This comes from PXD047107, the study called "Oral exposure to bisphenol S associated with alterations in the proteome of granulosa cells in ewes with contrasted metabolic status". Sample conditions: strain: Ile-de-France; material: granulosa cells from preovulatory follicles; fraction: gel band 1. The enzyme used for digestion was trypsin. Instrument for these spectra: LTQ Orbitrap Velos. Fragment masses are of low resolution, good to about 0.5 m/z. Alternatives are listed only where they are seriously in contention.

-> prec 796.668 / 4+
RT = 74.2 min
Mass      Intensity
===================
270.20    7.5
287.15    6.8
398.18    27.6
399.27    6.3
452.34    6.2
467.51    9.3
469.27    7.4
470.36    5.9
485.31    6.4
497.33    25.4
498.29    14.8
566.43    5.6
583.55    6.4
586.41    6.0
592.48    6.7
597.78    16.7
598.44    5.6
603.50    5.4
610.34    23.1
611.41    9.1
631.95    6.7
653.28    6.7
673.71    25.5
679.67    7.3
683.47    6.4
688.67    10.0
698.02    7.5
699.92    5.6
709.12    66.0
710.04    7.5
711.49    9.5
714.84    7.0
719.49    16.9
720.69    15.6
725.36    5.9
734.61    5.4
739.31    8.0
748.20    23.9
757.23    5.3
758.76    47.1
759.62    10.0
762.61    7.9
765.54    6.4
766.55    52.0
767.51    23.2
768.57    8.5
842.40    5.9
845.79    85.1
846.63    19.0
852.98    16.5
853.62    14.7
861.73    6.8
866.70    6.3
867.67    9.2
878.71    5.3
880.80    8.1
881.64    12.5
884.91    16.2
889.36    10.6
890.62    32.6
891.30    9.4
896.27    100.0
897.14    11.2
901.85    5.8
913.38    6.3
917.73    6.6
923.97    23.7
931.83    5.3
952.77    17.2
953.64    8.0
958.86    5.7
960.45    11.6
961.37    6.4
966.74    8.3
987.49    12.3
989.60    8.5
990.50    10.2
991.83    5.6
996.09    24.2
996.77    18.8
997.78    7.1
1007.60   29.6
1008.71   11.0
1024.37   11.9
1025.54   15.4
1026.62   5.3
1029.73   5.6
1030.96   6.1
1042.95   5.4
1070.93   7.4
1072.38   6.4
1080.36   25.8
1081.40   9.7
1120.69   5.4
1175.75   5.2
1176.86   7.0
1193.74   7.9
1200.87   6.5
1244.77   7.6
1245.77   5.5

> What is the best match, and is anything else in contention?
ESAQVLRPGSPASLTC[Propionamide]VAPLSDVDFQLRR
How sure: probable, 90%

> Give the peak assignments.
719.49 = y5, 467.51 = y7++, 709.12 = y12++, 758.76 = y13++, 845.79 = y14++, 896.27 = y15++, 952.77 = y16++, 996.09 = y17++, 1080.36 = y19++, 852.98 = y23+++, 890.62 = y24+++, 881.64 = b8, 1025.54 = b10, 1193.74 = b12, 748.20 = b15++, 270.20 = b3-H2O, 398.18 = b4-H2O, 497.33 = b5-H2O, 610.34 = b6-H2O, 766.55 = b7-H2O, 1007.60 = b10-H2O, 597.78 = y15+++ or b12++, 399.27 = b4-H2O isotope, 611.41 = b6-H2O isotope, 767.51 = b7-H2O isotope, 1008.71 = b10-H2O isotope, 1026.62 = b10 isotope

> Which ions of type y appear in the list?
y5, y7, y12, y13, y14, y15, y16, y17, y19, y23 and y24.

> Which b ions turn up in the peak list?
b8, b10, b12 and b15.